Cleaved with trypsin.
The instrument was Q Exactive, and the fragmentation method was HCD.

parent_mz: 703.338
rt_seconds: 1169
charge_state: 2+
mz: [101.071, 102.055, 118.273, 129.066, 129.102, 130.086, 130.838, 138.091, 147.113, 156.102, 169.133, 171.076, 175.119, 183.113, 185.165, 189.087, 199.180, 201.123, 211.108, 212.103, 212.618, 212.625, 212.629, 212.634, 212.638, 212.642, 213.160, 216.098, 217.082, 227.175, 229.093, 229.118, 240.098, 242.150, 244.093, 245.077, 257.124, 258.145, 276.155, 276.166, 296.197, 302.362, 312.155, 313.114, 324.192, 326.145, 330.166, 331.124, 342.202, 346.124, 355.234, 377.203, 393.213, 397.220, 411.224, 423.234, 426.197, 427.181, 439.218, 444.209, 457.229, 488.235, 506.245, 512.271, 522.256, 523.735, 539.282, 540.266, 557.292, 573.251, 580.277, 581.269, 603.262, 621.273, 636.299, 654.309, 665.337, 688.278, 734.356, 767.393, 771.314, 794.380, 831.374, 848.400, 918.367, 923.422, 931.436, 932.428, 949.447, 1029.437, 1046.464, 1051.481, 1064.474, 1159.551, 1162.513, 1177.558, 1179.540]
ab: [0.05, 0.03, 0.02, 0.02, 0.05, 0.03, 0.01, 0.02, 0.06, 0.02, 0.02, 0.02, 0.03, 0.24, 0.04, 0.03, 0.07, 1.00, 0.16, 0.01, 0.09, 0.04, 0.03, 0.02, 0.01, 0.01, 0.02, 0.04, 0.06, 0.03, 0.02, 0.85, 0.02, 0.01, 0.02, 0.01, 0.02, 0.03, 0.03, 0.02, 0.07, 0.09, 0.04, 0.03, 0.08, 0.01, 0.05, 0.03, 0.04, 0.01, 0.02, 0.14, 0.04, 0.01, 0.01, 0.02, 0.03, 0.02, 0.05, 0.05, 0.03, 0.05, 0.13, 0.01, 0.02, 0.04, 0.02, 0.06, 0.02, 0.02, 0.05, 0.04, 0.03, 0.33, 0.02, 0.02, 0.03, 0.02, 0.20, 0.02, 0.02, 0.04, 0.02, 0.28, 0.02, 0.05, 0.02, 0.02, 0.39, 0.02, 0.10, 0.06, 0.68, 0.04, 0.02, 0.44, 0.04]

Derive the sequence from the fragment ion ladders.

At charge 2+, a precursor m/z of 703.338 gives a neutral mass of 1404.661 Da.

For the y series, read from the C-terminus and start from water plus a proton (19.018):
y1 147.113: +128.095 = K
y2 276.155: +129.042 = E
y3 377.203: +101.048 = T
y4 506.245: +129.042 = E
y5 621.273: +115.028 = D
y6 734.356: +113.083 = L/I
y7 848.400: +114.044 = N
y8 949.447: +101.047 = T
y9 1064.474: +115.027 = D
y10 1177.558: +113.084 = L/I
From the final y ion to the full peptide (MH+): 228.11 = a gap that fits D + L/I, or E + V, or M + P (order open)

Take a proton (1.007) as the start and read the b series from the N-terminus:
b2 229.118: +228.111 = a gap that fits D + L/I, or E + V, or M + P (order open)
b3 342.202: +113.084 = L/I
b4 457.229: +115.027 = D

Together the steps give <228.111>LDTNLDETEK, with each open stretch written as its mass. L is written for L/I.

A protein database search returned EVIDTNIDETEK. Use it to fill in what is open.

EV accounts for the 228.111 gap (calc. 228.111).
Whole peptide: calculated 1404.662 Da, measured 1404.661.

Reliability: confident, 99%
Fragment ions: 147.11 y1, 276.16 y2, 377.20 y3, 506.25 y4, 621.27 y5, 734.36 y6, 848.40 y7, 949.45 y8, 1064.47 y9, 1177.56 y10, 229.12 b2, 342.20 b3, 457.23 b4, 129.10 y1-18, 130.09 y1-17, 258.15 y2-18, 488.24 y4-18, 603.26 y5-18, 831.37 y7-17, 931.44 y8-18, 932.43 y8-17, 1046.46 y9-18, 523.74 y9-18^2, 1159.55 y10-18, 580.28 y10-18^2, 211.11 b2-18, 324.19 b3-18, 439.22 b4-18, 540.27 b5-18, 654.31 b6-18, 767.39 b7-18, 102.06 a1, 201.12 a2, 185.17 int. VI-28, 189.09 int. DT-28, 213.16 int. VI, 216.10 int. TN, 217.08 int. DT, 245.08 int. DE, 312.16 int. IDT-18, 313.11 int. DTN-18, 330.17 int. IDT, 331.12 int. DTN, 346.12 int. DET, 444.21 int. IDTN